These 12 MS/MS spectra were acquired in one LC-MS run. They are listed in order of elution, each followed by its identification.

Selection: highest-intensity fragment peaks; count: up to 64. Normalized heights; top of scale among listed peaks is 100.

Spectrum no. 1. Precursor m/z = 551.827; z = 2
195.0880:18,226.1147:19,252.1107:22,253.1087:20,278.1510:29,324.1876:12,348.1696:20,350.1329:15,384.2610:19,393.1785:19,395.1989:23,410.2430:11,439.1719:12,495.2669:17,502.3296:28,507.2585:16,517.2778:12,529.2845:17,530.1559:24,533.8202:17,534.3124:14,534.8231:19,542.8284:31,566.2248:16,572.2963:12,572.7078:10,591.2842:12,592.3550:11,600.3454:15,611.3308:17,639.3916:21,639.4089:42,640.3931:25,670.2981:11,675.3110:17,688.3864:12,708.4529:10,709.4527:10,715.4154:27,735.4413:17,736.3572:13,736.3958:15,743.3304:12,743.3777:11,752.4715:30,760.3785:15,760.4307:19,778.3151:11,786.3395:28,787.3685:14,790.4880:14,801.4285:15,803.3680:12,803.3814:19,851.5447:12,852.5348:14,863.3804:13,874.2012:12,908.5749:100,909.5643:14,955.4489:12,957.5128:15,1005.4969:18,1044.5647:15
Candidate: GHGVLHTLIR, almost certain
Fragment annotation:
908.5749,y8
542.8284,p-18^2+
752.4715,y6
502.3296,y4
252.1107,b3
639.3916,y5
384.2610,y3-17
195.0880,b2
735.4413,y6-17
851.5447,y7

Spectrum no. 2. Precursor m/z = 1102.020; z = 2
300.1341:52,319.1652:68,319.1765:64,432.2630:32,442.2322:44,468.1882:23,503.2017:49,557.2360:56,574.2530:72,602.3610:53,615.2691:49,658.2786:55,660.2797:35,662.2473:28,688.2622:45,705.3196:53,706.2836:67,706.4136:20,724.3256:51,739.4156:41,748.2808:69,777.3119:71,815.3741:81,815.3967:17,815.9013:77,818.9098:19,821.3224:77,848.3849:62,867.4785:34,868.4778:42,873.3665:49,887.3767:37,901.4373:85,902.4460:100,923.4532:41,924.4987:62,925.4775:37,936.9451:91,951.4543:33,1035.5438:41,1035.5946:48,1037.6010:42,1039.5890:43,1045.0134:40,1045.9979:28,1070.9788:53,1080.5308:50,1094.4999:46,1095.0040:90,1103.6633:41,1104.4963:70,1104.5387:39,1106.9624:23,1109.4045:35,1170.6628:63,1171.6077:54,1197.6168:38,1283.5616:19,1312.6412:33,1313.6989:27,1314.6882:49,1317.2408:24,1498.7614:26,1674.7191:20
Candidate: DSQATAMSVDC[Carbamidomethyl]LGQHAVLSGR, almost certain
Fragment annotation:
936.9451,y18^2+
901.4373,y17^2+
574.2530,b6
319.1765,y3
924.4987,y9
602.3610,y6
503.2017,b5
873.3665,b9-18
688.2622,b7-17
1037.6010,y10
739.4156,y7
1197.6168,y11
867.4785,y8
1312.6412,y12
432.2630,y4
1498.7614,y14
815.3967,y15^2+

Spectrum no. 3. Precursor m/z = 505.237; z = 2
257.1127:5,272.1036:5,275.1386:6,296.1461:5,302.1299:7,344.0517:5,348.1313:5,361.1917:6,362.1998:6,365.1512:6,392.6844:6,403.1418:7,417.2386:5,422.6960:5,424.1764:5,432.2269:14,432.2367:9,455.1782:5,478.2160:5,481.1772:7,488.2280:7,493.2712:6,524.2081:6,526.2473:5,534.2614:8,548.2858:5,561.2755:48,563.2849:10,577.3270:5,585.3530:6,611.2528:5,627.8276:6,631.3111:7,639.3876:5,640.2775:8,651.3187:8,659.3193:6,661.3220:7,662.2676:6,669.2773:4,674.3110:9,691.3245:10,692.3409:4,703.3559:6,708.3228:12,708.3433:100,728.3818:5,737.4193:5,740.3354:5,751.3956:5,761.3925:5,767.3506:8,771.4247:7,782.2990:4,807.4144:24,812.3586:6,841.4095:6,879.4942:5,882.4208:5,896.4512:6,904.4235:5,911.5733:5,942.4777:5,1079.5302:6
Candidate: SDVFEAWR, almost certain
Fragment annotation:
708.3433,y5
561.2755,y4
807.4144,y6
691.3245,y5-17
432.2367,y3
302.1299,b3
361.1917,y2
904.4235,y7-18

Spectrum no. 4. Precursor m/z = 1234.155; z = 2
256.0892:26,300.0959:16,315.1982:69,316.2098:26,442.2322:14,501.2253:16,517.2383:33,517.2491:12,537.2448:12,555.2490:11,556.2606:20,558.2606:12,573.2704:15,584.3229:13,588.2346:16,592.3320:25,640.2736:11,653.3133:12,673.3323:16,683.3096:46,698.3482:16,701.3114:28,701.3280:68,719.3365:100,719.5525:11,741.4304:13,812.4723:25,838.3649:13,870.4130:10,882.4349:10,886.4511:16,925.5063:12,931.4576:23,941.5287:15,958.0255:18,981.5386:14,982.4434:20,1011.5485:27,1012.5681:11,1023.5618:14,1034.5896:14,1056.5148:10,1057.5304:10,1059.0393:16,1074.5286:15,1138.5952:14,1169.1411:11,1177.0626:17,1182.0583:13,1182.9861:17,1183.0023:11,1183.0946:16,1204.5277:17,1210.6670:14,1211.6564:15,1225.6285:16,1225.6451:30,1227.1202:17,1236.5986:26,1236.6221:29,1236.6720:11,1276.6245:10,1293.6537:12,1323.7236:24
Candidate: MQGSITTPGSIALAQAQAQAQVPAK, highly likely
Fragment annotation:
719.3365,b7
315.1982,y3
701.3280,b7-18
1225.6451,p-17^2+
1011.5485,y10
812.4723,y8
1323.7236,y13
300.0959,b3-17
1210.6670,y12
1023.5618,y21-18^2+
741.4304,y7
925.5063,y19^2+
517.2491,b5
1056.5148,b11-17

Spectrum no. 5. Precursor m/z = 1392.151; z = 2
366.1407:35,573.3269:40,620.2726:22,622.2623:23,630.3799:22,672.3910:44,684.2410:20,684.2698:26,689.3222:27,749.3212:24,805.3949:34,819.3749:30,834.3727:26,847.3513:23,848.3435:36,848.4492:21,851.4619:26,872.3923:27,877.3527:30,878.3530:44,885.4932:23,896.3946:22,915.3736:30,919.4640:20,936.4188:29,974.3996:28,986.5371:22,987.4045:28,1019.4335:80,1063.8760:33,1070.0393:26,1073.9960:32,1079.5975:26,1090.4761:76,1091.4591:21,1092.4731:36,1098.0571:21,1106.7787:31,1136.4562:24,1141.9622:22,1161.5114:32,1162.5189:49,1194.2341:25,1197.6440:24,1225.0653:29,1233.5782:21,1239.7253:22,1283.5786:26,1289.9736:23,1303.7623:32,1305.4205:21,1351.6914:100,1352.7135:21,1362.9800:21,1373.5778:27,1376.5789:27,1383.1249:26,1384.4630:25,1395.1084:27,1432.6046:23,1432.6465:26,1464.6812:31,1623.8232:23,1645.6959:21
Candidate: FVDEQEEAAAAAAEPGPDPSEVDGLLR, highly likely
Fragment annotation:
1351.6914,y13
1019.4335,b9
1090.4761,b10
672.3910,y6
573.3269,y5
1073.9960,y22-18^2+
1161.5114,b11
877.3527,b7
1383.1249,p-18^2+
1432.6046,b14

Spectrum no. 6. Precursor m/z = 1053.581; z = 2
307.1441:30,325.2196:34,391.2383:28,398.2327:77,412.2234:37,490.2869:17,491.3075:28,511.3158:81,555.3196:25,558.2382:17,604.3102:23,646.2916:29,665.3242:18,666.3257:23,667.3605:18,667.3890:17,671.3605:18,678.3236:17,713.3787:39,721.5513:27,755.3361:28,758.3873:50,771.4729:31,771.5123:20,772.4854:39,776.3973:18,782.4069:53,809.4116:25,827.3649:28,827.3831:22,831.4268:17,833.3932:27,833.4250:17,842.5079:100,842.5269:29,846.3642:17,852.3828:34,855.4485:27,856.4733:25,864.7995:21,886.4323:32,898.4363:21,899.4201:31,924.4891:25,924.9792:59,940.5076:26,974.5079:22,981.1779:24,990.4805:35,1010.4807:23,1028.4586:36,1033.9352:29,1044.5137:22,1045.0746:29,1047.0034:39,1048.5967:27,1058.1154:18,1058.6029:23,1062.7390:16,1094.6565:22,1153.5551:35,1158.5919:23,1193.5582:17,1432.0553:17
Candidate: ANVILC[Carbamidomethyl]SQQHLAAPLVMLK, highly likely
Fragment annotation:
842.5079,y8
511.3158,b5
398.2327,b4
758.3873,b7
886.4323,b8
771.4729,y7
1045.0746,p-17^2+
391.2383,y3
671.3605,b6

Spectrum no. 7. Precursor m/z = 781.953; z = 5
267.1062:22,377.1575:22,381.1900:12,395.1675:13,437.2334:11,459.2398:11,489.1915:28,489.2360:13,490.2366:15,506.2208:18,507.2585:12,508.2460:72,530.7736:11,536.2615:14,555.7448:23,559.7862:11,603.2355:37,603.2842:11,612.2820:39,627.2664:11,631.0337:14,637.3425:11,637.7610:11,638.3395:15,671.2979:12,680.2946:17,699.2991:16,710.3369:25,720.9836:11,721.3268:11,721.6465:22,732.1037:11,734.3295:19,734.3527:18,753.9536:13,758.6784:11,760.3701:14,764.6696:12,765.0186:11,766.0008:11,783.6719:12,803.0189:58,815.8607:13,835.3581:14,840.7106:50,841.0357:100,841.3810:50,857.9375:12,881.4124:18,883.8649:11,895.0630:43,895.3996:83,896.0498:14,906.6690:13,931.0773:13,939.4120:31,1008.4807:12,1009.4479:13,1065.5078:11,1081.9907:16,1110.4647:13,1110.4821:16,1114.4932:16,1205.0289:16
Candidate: EHQIPEFDNLYLDMNGIIHQC[Carbamidomethyl]SHPNDDDVHFR, highly likely
Fragment annotation:
895.3996,y22^3+ isotope
508.2460,b4
803.0189,y20^3+
840.7106,y21^3+
895.0630,y22^3+
612.2820,b10^2+
603.2355,internal-PEFDN
555.7448,b9^2+
377.1575,b3-18
267.1062,b2
734.3527,b6
506.2208,internal-DNLY
881.4124,b7
1110.4821,b9
1114.4932,y9
490.2366,b4-18
395.1675,b3
764.6696,y19^3+
603.2842,b10-18^2+
720.9836,y18^3+
459.2398,y3

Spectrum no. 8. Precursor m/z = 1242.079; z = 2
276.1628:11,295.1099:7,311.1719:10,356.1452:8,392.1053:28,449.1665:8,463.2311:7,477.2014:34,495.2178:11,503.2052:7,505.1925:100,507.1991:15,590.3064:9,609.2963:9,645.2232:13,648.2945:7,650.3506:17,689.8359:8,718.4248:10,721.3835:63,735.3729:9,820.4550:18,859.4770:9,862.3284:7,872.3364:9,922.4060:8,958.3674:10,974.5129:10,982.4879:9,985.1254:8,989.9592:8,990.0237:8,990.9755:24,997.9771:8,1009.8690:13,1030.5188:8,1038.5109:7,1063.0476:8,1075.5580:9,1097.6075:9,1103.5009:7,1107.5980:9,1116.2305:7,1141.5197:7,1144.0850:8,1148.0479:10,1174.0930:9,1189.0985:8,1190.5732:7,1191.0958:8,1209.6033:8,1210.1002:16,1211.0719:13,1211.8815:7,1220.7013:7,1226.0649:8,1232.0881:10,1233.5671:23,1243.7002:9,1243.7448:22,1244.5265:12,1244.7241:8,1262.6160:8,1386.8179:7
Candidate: M[Oxidation]EDIPEEC[Carbamidomethyl]ENISSLVAFENLK, highly likely
Fragment annotation:
505.1925,b4
721.3835,y6
477.2014,a4
392.1053,b3
1233.5671,p-17^2+
820.4550,y7
650.3506,y5
1107.5980,y10
989.9592,y17^2+
356.1452,internal-PEE
1220.7013,y11

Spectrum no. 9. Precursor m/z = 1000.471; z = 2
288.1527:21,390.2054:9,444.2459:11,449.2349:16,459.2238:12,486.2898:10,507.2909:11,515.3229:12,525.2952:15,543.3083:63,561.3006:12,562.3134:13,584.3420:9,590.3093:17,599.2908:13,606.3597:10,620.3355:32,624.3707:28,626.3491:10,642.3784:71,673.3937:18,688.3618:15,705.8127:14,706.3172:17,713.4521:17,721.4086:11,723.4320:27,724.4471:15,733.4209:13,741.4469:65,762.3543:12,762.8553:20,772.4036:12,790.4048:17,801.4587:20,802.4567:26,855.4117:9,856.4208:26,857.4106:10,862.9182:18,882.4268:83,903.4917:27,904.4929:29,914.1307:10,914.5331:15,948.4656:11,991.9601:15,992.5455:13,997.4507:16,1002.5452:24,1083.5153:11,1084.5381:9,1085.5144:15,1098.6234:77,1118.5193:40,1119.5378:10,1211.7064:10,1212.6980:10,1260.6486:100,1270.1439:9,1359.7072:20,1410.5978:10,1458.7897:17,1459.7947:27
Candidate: FESIIHEFDPWFNYR, highly likely
Fragment annotation:
882.4268,y6
1118.5193,b9
856.4208,b7
762.8553,y11^2+ isotope
590.3093,b5
706.3172,y10^2+ isotope
997.4507,y7
991.9601,p-17^2+
705.8127,y10^2+
599.2908,y4
459.2238,b4-18
762.3543,y11^2+
1410.5978,y10
Probably co-isolated: SSLVGVVVPDTDVLPSFAAK/2 at m/z 1001.05, with b3 288.1527, b5 444.2459, b6 543.3083, y6 620.3355, b7 642.3784, y7 733.4209, b8 741.4469, y12 1260.6486, y13 1359.7072

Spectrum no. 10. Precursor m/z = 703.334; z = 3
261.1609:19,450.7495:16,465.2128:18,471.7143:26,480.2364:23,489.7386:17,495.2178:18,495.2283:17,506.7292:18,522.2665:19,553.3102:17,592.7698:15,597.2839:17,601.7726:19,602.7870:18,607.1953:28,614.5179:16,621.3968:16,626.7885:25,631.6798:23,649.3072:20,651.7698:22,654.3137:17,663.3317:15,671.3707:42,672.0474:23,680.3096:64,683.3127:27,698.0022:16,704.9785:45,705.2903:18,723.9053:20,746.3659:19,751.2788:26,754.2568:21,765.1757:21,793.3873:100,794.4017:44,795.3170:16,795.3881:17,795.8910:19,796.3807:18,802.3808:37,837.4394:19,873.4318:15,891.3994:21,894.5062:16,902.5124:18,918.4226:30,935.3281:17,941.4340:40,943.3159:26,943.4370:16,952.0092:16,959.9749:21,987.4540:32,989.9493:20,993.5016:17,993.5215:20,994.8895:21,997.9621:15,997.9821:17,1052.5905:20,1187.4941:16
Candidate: LNYC[Carbamidomethyl]HLWQSLIWTDMK, highly likely
Fragment annotation:
793.3873,y6
680.3096,y5
987.4540,b7
649.3072,b10-18^2+
601.7726,b9^2+
993.5016,y8
997.9621,y15^2+
592.7698,b9-18^2+

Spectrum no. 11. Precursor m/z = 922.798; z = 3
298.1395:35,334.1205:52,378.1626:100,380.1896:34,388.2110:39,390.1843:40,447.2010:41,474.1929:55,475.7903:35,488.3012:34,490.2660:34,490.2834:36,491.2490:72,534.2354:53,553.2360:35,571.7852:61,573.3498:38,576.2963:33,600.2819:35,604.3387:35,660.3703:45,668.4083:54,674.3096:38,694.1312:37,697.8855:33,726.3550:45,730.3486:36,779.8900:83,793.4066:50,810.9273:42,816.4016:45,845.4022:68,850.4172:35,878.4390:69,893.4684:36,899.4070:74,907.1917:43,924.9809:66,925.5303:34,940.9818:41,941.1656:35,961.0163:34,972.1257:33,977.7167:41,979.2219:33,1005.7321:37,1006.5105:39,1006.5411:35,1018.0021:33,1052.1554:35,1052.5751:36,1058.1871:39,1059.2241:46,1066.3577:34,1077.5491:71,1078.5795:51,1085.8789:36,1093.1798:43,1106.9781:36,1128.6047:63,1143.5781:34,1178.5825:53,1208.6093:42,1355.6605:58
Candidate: M[Oxidation]WISSAEHAGLFLVMANVDPTIGYK, highly likely
Fragment annotation:
779.8900,b14^2+
1077.5491,y10
845.4022,b15^2+
534.2354,b4
334.1205,b2
793.4066,y7
660.3703,y6-18
1208.6093,y11
447.2010,b3
1006.5105,y9
674.3096,b6-18
730.3486,b13^2+
600.2819,b11^2+

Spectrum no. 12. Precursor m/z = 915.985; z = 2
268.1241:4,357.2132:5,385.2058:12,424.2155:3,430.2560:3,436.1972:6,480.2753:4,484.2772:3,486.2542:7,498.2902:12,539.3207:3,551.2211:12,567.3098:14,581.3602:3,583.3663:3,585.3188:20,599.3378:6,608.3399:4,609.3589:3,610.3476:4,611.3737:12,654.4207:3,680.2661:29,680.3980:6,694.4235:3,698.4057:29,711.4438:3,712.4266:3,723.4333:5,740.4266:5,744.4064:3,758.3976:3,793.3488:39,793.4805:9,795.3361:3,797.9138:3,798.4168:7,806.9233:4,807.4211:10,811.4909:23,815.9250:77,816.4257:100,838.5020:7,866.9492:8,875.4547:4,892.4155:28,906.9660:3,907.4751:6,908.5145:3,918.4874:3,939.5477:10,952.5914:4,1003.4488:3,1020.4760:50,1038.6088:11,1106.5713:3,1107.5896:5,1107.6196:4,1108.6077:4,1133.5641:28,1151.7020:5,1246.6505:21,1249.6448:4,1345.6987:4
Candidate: VTPSTVLLQVLEDTC[Carbamidomethyl]R, almost certain
Fragment annotation:
816.4257,y14^2+ isotope
815.9250,y14^2+
1020.4760,y8
793.3488,y6
680.2661,y5
698.4057,b7
1133.5641,y9
892.4155,y7
811.4909,b8
1246.6505,y10
585.3188,b6
567.3098,b6-18
551.2211,y4
498.2902,internal-PSTVL
611.3737,internal-PSTVLL
385.2058,b4
1038.6088,b10
807.4211,y14-17^2+
939.5477,b9
793.4805,b8-18
486.2542,b5
907.4751,p-17^2+
680.3980,b7-18
436.1972,y3
1151.7020,b11
357.2132,a4
806.9233,y14-18^2+
1345.6987,y11
1003.4488,y8-17
758.3976,y13-18^2+

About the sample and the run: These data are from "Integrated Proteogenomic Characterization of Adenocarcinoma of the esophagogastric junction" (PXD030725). This sample is of Homo sapiens origin. Recorded for this sample: material: esophagogastric junction tissue. Protein cleavage by trypsin. What were the spectra measured on? autoflex.